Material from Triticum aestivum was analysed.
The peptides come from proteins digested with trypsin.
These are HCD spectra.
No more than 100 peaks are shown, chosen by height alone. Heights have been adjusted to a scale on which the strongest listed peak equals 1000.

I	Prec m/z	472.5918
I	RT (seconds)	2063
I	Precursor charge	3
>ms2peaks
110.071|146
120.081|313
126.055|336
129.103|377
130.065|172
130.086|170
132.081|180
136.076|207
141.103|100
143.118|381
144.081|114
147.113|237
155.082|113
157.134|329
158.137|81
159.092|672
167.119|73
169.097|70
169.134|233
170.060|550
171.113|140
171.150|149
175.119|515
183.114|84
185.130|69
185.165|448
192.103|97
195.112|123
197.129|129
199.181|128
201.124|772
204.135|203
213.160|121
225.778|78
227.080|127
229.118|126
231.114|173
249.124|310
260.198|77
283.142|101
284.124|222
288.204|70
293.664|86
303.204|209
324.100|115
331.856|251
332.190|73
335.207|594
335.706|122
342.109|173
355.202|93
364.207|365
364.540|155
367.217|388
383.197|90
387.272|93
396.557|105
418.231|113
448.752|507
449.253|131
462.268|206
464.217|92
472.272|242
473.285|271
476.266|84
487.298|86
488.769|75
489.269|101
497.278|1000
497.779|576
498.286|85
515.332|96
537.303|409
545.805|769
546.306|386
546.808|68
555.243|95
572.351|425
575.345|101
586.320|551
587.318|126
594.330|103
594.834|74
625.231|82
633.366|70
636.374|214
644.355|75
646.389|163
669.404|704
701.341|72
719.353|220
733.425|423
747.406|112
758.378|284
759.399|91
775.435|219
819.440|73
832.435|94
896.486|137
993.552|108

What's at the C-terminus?
R, that is, arginine.

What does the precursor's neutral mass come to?
A neutral mass of 1414.754 Da follows from (m/z − 1.00728) × 3.

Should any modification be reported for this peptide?
None to report.

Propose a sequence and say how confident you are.
DLPPPPELPERR (prob. 99%)

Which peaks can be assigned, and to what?
497.278: y8^2
201.124: a2
545.805: y9^2
497.779: y8^2 isotope
175.119: y1
448.752: y7^2
546.306: y9^2 isotope
364.207: y9^3
364.540: y9^3 isotope
449.253: y7^2 isotope
229.118: b2
993.552: y8
396.557: y10^3
594.330: y10^2
488.769: y8-NH3^2
594.834: y10^2 isotope
546.808: y9^2 2nd isotope